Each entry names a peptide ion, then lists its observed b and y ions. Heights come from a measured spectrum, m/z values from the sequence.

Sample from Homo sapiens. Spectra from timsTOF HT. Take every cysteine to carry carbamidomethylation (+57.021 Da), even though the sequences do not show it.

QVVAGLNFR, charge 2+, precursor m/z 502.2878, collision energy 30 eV
228.134  0.020 [b2]
322.187  0.033 [y2]
327.203  0.026 [b3]
398.240  0.014 [b4]
436.230  0.090 [y3]
455.261  0.024 [b5]
549.314  0.082 [y4]
606.336  0.525 [y5]
677.373  1.000 [y6]
682.388  0.018 [b7]
776.441  0.790 [y7]
829.457  0.026 [b8]
875.510  0.041 [y8]

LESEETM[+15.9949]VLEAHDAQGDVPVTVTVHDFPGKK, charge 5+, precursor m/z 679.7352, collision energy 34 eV
243.134  0.239 [b2]
330.166  0.239 [b3]
414.722  0.337 [y7²⁺]
429.282  0.440 [y4]
514.780  0.326 [y9²⁺]
564.314  0.592 [y10²⁺]
576.350  0.261 [y5]
588.251  0.261 [b5]
614.838  0.495 [y11²⁺]
664.372  0.484 [y12²⁺]
689.299  0.239 [b6]
691.377  0.245 [y6]
712.898  1.000 [y13²⁺]
750.830  0.228 [b13²⁺]
762.433  0.299 [y14²⁺]
819.946  0.245 [y15²⁺]
828.436  0.201 [y7]
836.334  0.201 [b7]
848.457  0.397 [y16²⁺]
927.505  0.283 [y8]
935.403  0.201 [b8]
936.402  0.179 [b17²⁺]
1005.518  0.272 [y19²⁺]
1028.552  0.228 [y9]
1127.621  0.245 [y10]
1228.668  0.353 [y11]

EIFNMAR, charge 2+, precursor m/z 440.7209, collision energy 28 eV
246.156  0.436 [y2]
377.197  0.754 [y3]
491.239  1.000 [y4]
638.308  0.779 [y5]
751.392  0.399 [y6]

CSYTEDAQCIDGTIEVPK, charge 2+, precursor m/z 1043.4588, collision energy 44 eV
244.166  0.979 [y2]
343.234  0.490 [y3]
411.133  0.521 [b3]
472.277  0.542 [y4]
512.181  0.865 [b4]
641.224  1.000 [b5]
686.408  0.281 [y6]
743.430  0.323 [y7]
756.250  0.521 [b6]
827.288  0.365 [b7]
858.457  0.562 [y8]
955.346  0.542 [b8]
971.541  0.500 [y9]
1228.461  0.438 [b10]
1259.630  0.906 [y11]
1343.488  0.448 [b11]
1445.694  0.365 [y13]

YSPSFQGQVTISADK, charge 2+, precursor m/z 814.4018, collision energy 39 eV
251.103  0.233 [b2]
262.140  0.118 [y2]
333.177  0.368 [y3]
348.155  0.071 [b3]
420.209  0.508 [y4]
435.187  0.115 [b4]
533.293  0.288 [y5]
582.256  0.260 [b5]
634.341  0.649 [y6]
710.314  0.282 [b6]
733.409  0.424 [y7]
767.336  0.143 [b7]
861.468  0.179 [y8]
895.394  0.115 [b8]
918.489  1.000 [y9]
994.463  0.124 [b9]
1046.548  0.693 [y10]
1095.510  0.055 [b10]
1193.616  0.303 [y11]
1208.595  0.130 [b11]
1280.648  0.504 [y12]
1295.627  0.164 [b12]
1377.701  0.067 [y13]
1464.733  0.151 [y14]
1481.691  0.057 [b14]

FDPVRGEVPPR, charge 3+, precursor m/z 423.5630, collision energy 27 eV
369.224  0.406 [y3]
405.733  0.206 [y7²⁺]
455.267  0.235 [y8²⁺]
468.293  0.253 [y4]
503.793  1.000 [y9²⁺]
561.307  0.253 [y10²⁺]
654.357  0.210 [y6]
672.346  0.174 [b6]